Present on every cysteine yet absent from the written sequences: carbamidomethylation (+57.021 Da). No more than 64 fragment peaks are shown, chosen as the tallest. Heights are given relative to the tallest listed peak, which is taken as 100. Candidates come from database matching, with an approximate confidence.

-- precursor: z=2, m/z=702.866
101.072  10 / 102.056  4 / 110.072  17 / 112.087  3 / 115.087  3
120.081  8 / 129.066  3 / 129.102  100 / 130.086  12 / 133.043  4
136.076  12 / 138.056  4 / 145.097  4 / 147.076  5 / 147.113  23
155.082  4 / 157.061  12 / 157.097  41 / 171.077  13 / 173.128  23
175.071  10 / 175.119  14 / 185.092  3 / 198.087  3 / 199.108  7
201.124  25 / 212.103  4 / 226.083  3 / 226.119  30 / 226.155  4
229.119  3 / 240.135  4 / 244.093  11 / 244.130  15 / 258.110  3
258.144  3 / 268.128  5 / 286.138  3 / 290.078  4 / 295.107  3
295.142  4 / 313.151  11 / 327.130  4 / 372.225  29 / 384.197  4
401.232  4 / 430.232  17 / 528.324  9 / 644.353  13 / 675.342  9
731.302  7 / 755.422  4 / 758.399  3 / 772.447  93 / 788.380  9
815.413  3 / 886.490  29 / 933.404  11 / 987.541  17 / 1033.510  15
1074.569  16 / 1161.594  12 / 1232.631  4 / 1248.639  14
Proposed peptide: GVSSSTNPFRPQK [99%]
Mods: none
Elemental formula: C60H97N19O20
Calculated mass: 1403.7157 Da
Bond coverage: 9 of 12
Fragment assignments: Q immonium at 101.072 | R-NH3 immonium at 112.087 | F immonium at 120.081 | a2 at 129.102 | y1-NH3 at 130.086 | int SS-CO at 147.076 | y1 at 147.113 | int SS-H2O at 157.061 | b2 at 157.097 | int SS at 175.071 | int NP at 212.103 | b3-H2O at 226.119 | b3 at 244.130 | y2-NH3 at 258.144 | b4-H2O at 313.151 | y3 at 372.225 | int PFR at 401.232 | y4 at 528.324 | y6-NH3 at 755.422 | y6 at 772.447 | y7 at 886.490 | y8 at 987.541 | b10 at 1033.510 | y9 at 1074.569 | y10 at 1161.594 | y11 at 1248.639

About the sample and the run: Biological source: Homo sapiens. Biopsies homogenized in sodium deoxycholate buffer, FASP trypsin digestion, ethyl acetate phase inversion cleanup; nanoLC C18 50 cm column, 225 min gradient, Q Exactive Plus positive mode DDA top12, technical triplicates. Sample conditions: material: colon mucosa biopsy (sigmoid); clinical group: ulcerative colitis (non-inflamed tissue); method: nanoLC C18, Q Exactive Plus, positive DDA, label-free. Precursors were fragmented using HCD.